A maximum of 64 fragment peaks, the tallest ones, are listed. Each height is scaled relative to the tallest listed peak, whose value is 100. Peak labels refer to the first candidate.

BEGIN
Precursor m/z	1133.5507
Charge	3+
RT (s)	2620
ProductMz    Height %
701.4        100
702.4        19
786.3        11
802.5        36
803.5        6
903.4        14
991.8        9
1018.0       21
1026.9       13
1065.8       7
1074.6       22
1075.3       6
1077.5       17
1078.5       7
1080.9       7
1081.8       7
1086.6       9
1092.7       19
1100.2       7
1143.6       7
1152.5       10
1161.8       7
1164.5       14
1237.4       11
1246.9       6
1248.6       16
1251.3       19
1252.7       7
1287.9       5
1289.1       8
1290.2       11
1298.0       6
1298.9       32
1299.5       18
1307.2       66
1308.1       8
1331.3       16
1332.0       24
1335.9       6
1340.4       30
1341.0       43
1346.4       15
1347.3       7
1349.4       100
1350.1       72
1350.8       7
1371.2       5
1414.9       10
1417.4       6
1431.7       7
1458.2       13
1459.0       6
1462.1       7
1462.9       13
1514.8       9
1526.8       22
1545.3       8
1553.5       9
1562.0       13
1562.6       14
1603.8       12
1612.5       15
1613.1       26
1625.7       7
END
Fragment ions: y(6)+ (701.4), y(6)+ iso1 (702.4), b(8)+ (786.3), y(7)+ (802.5), y(7)+ iso1 (803.5), y(8)+ (903.4), y(18)++ (991.8), b(20)++ or y(19)-H2O++ (1018.0), y(19)++ (1026.9), b(21)++ (1074.6), y(9)+ (1077.5), y(9)+ iso1 (1078.5), y(30)+++ (1080.9), b(23)-H2O++ (1152.5), b(23)++ (1161.8), y(10)+ (1164.5), b(24)++ (1248.6), y(11)+ (1251.3), b(25)-H2O++ (1290.2), y(24)-H2O++ (1298.0), b(25)++ (1298.9), y(24)++ (1307.2), b(26)-H2O++ or b(26)-NH3++ (1341.0), b(26)++ (1349.4), y(25)++ (1371.2), y(26)++ (1414.9), y(27)++ (1458.2), b(28)++ (1462.1), y(28)++ (1514.8), b(29)++ (1526.8), b(30)-H2O++ (1553.5), b(31)-H2O++ (1603.8), b(31)++ (1613.1), y(14)+ (1625.7)
Top hit: SAVLISSKPGC(+57.02)FVAGADINM(+15.99)LSSC(+71.04)TTPQEATR (confidence 90%)
Formula: C142H236N40O50S3
Calculated mass: 3397.6316 Da
Explained intensity: 65%
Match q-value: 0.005
Taxon: Mus musculus
Observed mass: 3397.630 Da
Residues the ladder does not order: S1-A2, V3-L4, P9-V13, G15-I18, N19-L21, P27-Q28, A30-T31

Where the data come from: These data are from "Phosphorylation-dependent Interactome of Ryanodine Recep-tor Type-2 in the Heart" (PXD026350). Derived from Mus musculus. The sample: material: heart ventricle lysate. Peptides were produced with trypsin as the protease. Note that the data were acquired on LTQ Orbitrap Discovery with CID fragmentation. Fragment masses are of low resolution, good to about 0.5 m/z.